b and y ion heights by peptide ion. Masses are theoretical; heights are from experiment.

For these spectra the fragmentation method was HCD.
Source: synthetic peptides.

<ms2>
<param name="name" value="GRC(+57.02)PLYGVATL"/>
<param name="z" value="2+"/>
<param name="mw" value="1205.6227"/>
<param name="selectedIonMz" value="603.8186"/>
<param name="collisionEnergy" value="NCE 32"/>
<mass>132.102 233.150 304.187 374.160 402.695 452.229 487.747 538.271 584.297 747.361 804.382 903.451 974.488 1075.535</mass>
<height>2900 8300 800 900 1000 2300 1100 700 2199 3200 6401 9999 9901 1200</height>
<label>"y1" "y2" "y3" "b3" "b7^2" "b8^2" "b9^2" "b10^2" "b5" "b6" "b7" "b8" "b9" "b10"</label>
</ms2>

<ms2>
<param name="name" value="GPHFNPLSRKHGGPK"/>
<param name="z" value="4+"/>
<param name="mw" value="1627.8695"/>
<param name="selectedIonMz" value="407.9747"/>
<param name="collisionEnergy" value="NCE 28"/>
<mass>147.113 155.081 244.166 248.137 277.130 292.140 301.187 325.656 358.208 359.549 390.235 433.751 439.209 443.571 490.293 492.272 494.929 495.267 538.820 553.252 567.812 595.841 669.375</mass>
<height>500 400 600 600 100 700 300 1600 1200 3300 200 9999 800 300 2500 1999 200 800 3501 2400 200 300 300</height>
<label>"y1" "b2" "y2" "y5^2" "b5^2" "b3" "y3" "b6^2" "y4" "y10^3" "y7^2" "y8^2" "b4" "b12^3" "y9^2" "y13^3" "b14^3" "y5" "y10^2" "b5" "b10^2" "y11^2" "y12^2"</label>
</ms2>

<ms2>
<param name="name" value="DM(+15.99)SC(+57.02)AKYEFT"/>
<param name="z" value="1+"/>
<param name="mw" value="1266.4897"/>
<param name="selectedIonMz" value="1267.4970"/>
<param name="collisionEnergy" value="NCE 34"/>
<mass>120.066 263.070 267.134 350.102 510.132 559.240 581.169 687.335 709.264 758.372 872.328 918.403 1001.370 1005.435 1148.439</mass>
<height>241 9999 1205 6025 4338 361 4699 6747 1566 2048 4938 964 3493 723 1326</height>
<label>"y1" "b2" "y2" "b3" "b4" "y4" "b5" "y5" "b6" "y6" "b7" "y7" "b8" "y8" "b9"</label>
</ms2>

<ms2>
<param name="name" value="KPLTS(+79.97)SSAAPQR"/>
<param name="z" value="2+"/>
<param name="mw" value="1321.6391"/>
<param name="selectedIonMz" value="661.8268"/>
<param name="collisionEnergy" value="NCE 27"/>
<mass>175.119 226.155 339.239 400.230 440.287 471.267 542.305 597.779 607.285 629.337 716.369 852.386 883.367 923.423 984.415 1097.499 1148.535 1194.551</mass>
<height>1700 9999 1999 6298 1400 1899 1200 9101 900 1400 3501 700 1500 3000 1700 8300 600 1800</height>
<label>"y1" "b2" "b3" "y3" "b4" "y4" "y5" "y11^2" "b5" "y6" "y7" "b8" "y8" "b9" "y9" "y10" "b11" "y11"</label>
</ms2>

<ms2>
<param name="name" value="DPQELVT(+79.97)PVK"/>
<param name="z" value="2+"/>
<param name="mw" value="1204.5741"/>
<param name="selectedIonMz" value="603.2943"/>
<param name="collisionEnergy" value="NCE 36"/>
<mass>147.113 213.087 246.181 341.146 343.234 470.188 524.248 583.272 736.400 865.443</mass>
<height>7001 4799 1500 3300 9999 3601 800 1400 2600 1899</height>
<label>"y1" "b2" "y2" "b3" "y3" "b4" "y4" "b5" "y6" "y7"</label>
</ms2>

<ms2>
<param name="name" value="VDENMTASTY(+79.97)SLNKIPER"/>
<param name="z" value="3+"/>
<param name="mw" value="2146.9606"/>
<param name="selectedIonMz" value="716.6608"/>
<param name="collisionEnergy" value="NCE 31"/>
<mass>175.119 215.103 344.145 401.214 458.188 514.298 589.229 600.295 642.393 650.818 694.334 729.853 756.436 780.377 845.897 902.919 956.552 967.440 987.432 1024.953 1199.582 1300.630 1387.662</mass>
<height>1700 4099 1400 9999 500 2199 600 1100 1300 1400 6498 5800 1200 7997 2700 1300 1000 1400 400 2300 400 500 1500</height>
<label>"y1" "b2" "b3" "y3" "b4" "y4" "b5" "y9^2" "y5" "y10^2" "y11^2" "y12^2" "y6" "y13^2" "y14^2" "y15^2" "y8" "y16^2" "b17^2" "y17^2" "y9" "y10" "y11"</label>
</ms2>

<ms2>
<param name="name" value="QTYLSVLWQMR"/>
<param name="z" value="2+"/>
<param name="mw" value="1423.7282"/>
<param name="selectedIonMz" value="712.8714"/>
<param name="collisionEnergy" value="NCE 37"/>
<mass>175.119 230.114 306.159 393.177 434.218 620.297 733.381 832.450 919.482 1032.566 1195.629 1296.677</mass>
<height>5800 2300 700 900 1000 5000 4699 3100 9999 4799 5400 900</height>
<label>"y1" "b2" "y2" "b3" "y3" "y4" "y5" "y6" "y7" "y8" "y9" "y10"</label>
</ms2>

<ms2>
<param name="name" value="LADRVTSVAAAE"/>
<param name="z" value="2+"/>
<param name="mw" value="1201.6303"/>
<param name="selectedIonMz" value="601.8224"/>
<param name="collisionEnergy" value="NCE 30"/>
<mass>148.060 185.128 219.098 290.135 361.172 372.206 421.740 456.257 457.259 492.777 528.296 555.325 656.373 743.405 842.473 913.510 984.547 1018.516 1055.584 1089.553</mass>
<height>7001 500 9999 1500 900 300 2400 400 5200 1899 300 400 800 1400 4799 8197 9701 200 2600 200</height>
<label>"y1" "b2" "y2" "y3" "y4" "b7^2" "b8^2" "b4" "b9^2" "b10^2" "b11^2" "b5" "b6" "b7" "b8" "b9" "b10" "y10" "b11" "y11"</label>
</ms2>

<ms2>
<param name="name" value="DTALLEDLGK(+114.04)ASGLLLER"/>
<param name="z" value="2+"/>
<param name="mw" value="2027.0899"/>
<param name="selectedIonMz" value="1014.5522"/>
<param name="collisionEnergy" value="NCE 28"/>
<mass>175.119 217.082 288.119 304.162 401.203 417.246 514.287 530.330 635.878 643.330 643.414 693.391 700.435 757.912 758.357 787.467 814.454 858.504 870.996 871.441 906.515 928.462 957.039 1100.642 1157.664 1170.600 1241.637 1270.748 1328.669 1385.775 1498.775 1514.817 1611.859 1627.901 1724.943 1853.985</mass>
<height>1200 300 3300 1500 5898 2199 3200 1999 200 1600 200 400 2600 1000 2600 4799 3100 6801 2300 2199 1600 1000 800 2700 9999 1600 900 3300 500 5297 500 5000 500 2300 300 200</height>
<label>"y1" "b2" "b3" "y2" "b4" "y3" "b5" "y4" "y11^2" "b6" "y5" "y12^2" "y6" "y13^2" "b7" "y7" "y14^2" "y8" "y15^2" "b8" "y16^2" "b9" "y17^2" "y9" "y10" "b10" "b11" "y11" "b12" "y12" "b14" "y13" "b15" "y14" "b16" "b17"</label>
</ms2>

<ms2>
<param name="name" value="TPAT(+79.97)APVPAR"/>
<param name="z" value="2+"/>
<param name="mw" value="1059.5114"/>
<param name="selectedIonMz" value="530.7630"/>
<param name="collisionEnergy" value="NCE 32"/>
<mass>175.119 199.108 270.145 343.209 442.277 451.159 480.239 539.330 610.367 718.317 791.381 862.418</mass>
<height>900 1899 1300 2099 200 300 3701 9999 2900 300 200 300</height>
<label>"y1" "b2" "b3" "y3" "y4" "b4" "y9^2" "y5" "y6" "b7" "y7" "y8"</label>
</ms2>

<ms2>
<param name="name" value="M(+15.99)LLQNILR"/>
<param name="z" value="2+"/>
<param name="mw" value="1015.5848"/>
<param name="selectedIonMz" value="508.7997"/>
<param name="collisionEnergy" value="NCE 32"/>
<mass>175.119 261.127 288.203 374.211 378.740 401.287 515.330 643.389 729.396 756.473 869.557</mass>
<height>1600 2900 1200 2500 300 800 2900 7900 100 9999 1500</height>
<label>"y1" "b2" "y2" "b3" "y6^2" "y3" "y4" "y5" "b6" "y6" "y7"</label>
</ms2>

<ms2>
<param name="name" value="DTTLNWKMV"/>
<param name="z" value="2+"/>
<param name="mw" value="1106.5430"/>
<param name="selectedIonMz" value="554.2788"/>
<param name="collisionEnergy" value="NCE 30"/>
<mass>118.086 217.082 249.127 318.130 377.222 395.718 430.219 431.214 446.241 496.765 545.257 563.301 677.344 731.336 790.428 859.431 891.476 990.471</mass>
<height>5585 6235 6362 2597 5844 519 779 909 1559 260 2208 4284 9999 2467 4284 519 5585 2597</height>
<label>"y1" "b2" "y2" "b3" "y3" "y6^2" "b7^2" "b4" "y7^2" "y8^2" "b5" "y4" "y5" "b6" "y6" "b7" "y7" "b8"</label>
</ms2>

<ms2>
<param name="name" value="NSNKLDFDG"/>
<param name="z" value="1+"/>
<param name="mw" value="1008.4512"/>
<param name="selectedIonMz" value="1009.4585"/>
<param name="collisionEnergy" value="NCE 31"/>
<mass>202.082 316.125 444.220 557.304 672.331 694.341 808.384 819.400 895.416 934.427</mass>
<height>4599 2800 3401 9999 7499 3601 1000 2500 1100 2199</height>
<label>"b2" "b3" "b4" "b5" "b6" "y6" "y7" "b7" "y8" "b8"</label>
</ms2>